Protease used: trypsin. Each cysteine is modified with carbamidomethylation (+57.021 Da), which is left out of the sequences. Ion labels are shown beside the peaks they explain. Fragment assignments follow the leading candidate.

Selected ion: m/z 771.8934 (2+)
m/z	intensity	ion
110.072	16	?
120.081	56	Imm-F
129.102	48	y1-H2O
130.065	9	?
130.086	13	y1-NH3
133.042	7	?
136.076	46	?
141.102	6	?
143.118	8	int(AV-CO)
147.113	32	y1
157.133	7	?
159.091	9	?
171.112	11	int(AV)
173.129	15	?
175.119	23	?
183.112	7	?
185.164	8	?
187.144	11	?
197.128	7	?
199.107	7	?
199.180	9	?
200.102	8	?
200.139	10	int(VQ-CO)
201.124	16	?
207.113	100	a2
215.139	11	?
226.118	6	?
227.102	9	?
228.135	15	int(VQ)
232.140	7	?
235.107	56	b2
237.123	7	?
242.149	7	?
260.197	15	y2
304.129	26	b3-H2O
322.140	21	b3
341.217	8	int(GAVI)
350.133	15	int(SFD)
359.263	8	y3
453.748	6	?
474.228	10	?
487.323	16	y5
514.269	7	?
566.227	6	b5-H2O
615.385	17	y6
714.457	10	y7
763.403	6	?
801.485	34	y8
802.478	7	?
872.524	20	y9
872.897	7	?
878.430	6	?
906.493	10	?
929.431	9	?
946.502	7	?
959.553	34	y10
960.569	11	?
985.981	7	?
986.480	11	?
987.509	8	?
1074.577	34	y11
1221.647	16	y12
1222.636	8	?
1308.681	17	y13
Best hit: SFSFDSASVQGAVIK
Confidence: confident, 99%
Formula: C69H107N17O23
Error: -0.2 ppm
Intensity explained: 63%
Bonds covered: 12 of 14